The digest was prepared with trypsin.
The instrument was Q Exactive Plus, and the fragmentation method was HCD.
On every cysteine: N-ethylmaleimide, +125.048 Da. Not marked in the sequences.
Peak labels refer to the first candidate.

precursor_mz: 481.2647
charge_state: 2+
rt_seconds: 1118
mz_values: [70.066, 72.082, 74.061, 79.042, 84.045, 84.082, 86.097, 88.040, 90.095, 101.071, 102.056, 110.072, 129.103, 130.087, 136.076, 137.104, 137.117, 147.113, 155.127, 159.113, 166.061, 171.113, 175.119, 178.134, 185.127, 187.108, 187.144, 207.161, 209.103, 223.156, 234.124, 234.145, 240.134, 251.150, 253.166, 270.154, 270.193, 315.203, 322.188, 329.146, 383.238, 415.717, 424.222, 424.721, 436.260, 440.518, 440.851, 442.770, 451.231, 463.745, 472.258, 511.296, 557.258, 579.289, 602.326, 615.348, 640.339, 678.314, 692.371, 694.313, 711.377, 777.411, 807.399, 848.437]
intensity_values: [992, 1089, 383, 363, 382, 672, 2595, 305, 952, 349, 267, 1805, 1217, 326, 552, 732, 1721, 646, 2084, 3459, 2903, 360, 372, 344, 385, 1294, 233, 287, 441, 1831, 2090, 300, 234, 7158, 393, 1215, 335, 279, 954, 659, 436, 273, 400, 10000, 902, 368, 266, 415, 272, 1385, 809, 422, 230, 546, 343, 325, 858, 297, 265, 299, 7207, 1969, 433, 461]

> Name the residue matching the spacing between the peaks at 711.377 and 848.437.
The difference is 137.060, which corresponds to histidine (H), residue mass 137.059.

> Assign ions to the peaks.
* 84.045 = Imm-E-H2O
* 86.097 = Imm-L/I
* 88.040 = Imm-D
* 101.071 = Imm-Q
* 102.056 = Imm-E
* 110.072 = Imm-H
* 137.117 = y1-H2O
* 155.127 = y1
* 209.103 = internal HA
* 223.156 = a2
* 251.150 = b2
* 270.154 = y2
* 322.188 = b3
* 329.146 = internal AEQ
* 383.238 = y3
* 415.717 = y7-H2O++
* 424.721 = y7++
* 451.231 = b4
* 472.258 = precursor-H2O++
* 511.296 = y4
* 579.289 = b5
* 640.339 = y5
* 692.371 = b6
* 711.377 = y6
* 807.399 = b7
* 848.437 = y7

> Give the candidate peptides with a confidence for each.
LHAEQLDK(+8.01)
Probability correct: 99%